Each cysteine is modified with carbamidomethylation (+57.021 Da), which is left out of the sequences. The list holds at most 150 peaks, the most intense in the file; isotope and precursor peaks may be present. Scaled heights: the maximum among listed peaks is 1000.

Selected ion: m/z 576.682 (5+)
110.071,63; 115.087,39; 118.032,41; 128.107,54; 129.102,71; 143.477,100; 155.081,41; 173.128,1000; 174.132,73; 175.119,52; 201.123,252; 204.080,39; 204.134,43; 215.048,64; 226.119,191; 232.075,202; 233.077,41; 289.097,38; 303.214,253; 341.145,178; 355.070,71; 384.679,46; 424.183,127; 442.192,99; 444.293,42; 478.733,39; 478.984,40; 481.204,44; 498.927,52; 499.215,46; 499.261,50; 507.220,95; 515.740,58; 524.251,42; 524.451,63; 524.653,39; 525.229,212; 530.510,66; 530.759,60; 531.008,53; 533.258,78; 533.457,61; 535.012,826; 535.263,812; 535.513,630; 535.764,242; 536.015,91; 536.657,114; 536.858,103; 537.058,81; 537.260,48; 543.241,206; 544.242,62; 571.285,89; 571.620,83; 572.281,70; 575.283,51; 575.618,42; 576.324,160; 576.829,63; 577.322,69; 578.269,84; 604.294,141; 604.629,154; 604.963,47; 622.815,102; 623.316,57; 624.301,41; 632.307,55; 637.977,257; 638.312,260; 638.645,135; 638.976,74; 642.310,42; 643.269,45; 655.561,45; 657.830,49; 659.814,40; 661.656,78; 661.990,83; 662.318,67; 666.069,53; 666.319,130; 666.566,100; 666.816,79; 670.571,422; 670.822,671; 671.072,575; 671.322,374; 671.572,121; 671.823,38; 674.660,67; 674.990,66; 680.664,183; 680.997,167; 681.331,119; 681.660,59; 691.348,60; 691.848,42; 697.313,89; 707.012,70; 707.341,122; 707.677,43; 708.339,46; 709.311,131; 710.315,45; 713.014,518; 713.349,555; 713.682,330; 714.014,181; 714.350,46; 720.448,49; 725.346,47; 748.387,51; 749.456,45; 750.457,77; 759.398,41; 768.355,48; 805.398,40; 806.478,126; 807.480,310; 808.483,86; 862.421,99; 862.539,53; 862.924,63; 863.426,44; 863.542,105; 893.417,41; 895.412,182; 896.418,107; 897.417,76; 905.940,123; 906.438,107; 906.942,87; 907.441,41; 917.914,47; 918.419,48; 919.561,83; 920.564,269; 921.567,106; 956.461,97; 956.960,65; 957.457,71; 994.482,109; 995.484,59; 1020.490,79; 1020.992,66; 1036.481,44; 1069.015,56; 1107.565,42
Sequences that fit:
1. TVPQDTTPGATSNDLHHLVSVMCDKR (99%)
Modified residues: only the fixed ones
Calculated monoisotopic mass: 2878.3702 Da
Matched intensity: 45%
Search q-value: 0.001
Protein match: Condensin complex subunit 1 (dpy-28, Q9U2M1)
Protein positions: 1088-1113
Measured neutral mass: 2878.374 Da
Residues whose order the peaks leave open: T1-V2, P3-T6, S20-V21, M22-D24
Explained peaks: Imm-H (110.07); a2 (173.13); a2 13C (174.13); y1 (175.12); b2 (201.12); int(PGA) (226.12); y2 (303.21); int(PQD) (341.15); int(PQDT) (442.19); y12^3 (498.93); y12^3 13C (499.26); y24^5 (536.66); y24^5 13C (536.86); y24^5 13C2 (537.06); y24^5 13C3 (537.26); int(PQDTT) (543.24); int(PQDTT) 13C (544.24); y15^3 (604.29); y15^3 13C (604.63); y15^3 13C2 (604.96); y10^2 (622.82); y10^2 13C (623.32); b6-H2O (624.30); y16^3 (637.98); y16^3 13C (638.31); y16^3 13C2 (638.65); y16^3 13C3 (638.98); b6 (642.31); y17^3 (661.66); y17^3 13C (661.99); y17^3 13C2 (662.32); y18^3 (680.66); y18^3 13C (681.00); y18^3 13C2 (681.33); y18^3 13C3 (681.66); y11^2 (691.35); y11^2 13C (691.85); y5 (709.31); y5 13C (710.32); y19^3 (713.01); y19^3 13C (713.35); y19^3 13C2 (713.68); y19^3 13C3 (714.01); b7-H2O (725.35); y13^2 (805.40); y14^2 (862.42); y14^2 13C (862.92); y14^2 13C2 (863.43); y7 (895.41); y7 13C (896.42); y7 13C2 (897.42); y15^2 (905.94); y15^2 13C (906.44); y15^2 13C2 (906.94); y15^2 13C3 (907.44); y16^2 (956.46); y16^2 13C (956.96); y16^2 13C2 (957.46); y8 (994.48); y8 13C (995.48); y18^2 (1020.49); y18^2 13C (1020.99); y19^2 (1069.02); y9 (1107.57)

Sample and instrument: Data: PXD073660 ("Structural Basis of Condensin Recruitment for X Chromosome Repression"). Sample from Caenorhabditis elegans. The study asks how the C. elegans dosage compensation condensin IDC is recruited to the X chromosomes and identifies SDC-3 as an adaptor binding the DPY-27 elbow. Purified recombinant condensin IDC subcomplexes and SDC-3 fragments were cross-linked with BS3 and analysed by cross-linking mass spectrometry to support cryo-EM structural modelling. Sample conditions: treatment: BS3 cross-linking; dose: 0.5 mM BS3; extract: in-gel trypsin digest of cross-linked bands. The enzyme used for digestion was trypsin. What were the spectra measured on? Orbitrap Ascend.